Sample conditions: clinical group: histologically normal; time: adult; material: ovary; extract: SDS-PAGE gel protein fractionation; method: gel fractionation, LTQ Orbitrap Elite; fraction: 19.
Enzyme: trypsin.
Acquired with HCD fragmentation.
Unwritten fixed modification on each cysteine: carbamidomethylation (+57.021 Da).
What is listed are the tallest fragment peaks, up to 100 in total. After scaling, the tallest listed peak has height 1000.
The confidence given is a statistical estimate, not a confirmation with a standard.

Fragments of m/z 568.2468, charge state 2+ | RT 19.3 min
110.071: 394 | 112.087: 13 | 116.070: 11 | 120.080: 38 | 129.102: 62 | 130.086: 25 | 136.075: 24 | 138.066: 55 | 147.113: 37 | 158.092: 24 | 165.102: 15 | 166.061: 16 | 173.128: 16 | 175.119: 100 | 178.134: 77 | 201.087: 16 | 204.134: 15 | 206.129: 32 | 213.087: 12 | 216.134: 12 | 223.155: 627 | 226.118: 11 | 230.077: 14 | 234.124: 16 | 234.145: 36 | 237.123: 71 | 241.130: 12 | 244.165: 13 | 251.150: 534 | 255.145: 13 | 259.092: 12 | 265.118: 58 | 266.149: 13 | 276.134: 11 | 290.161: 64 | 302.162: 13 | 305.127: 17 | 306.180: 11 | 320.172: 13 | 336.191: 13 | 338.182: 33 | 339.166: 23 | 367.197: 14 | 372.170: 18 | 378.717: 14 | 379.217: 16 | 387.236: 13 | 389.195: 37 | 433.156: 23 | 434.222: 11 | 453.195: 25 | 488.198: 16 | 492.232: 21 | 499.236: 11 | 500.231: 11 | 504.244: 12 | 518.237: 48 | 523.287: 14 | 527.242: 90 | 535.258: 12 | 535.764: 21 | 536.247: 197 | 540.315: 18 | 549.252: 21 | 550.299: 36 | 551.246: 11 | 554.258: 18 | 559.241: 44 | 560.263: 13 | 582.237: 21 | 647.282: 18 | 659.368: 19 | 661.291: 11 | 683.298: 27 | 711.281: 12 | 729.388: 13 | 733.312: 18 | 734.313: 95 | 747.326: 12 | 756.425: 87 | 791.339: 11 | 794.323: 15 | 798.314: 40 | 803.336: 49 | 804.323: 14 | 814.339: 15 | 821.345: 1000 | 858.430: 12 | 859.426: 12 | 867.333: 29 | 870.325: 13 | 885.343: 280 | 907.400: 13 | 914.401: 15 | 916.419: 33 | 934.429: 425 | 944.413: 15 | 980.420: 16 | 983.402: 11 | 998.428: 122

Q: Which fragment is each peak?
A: 175.119: y1+ +R, 453.195: y3+ +MM[Oxidation], 582.237: y4+ +E, 711.281: y5+ +E, 798.314: y6+ +S, 885.343: y7+ +S, 998.428: y8+ +L, 251.150: b2+ +HL, 338.182: b3+ +S, 554.258: b5+ +SE, 683.298: b6+ +E, 814.339: b7+ +M, 158.092: y1-NH3+, 305.127: y2-NH3+, 389.195: y3-CH4SO+, 518.237: y4-CH4SO+, 647.282: y5-CH4SO+, 734.313: y6-CH4SO+, 821.345: y7-CH4SO+, 867.333: y7-H2O+, 934.429: y8-CH4SO+, 980.420: y8-H2O+, 320.172: b3-H2O+, 536.247: b5-H2O+, 223.155: a2+, 559.241: precursor-H2O++, 259.092: int EE, 433.156: int SSEE, 110.071: imm(H), 112.087: imm(R-NH3)

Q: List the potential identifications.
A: HLSSEEMM[Oxidation]R
Certainty: confident
Other candidates: nothing close

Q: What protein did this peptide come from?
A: Transcription elongation factor A protein-like 3 (TCEAL3, Q969E4), residues 133 to 141; number of other genes with the same peptide: 2.

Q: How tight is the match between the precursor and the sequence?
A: m/z calculated: 568.2472. Resulting error: -0.6 ppm.

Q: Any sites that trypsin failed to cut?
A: Missed sites: 0.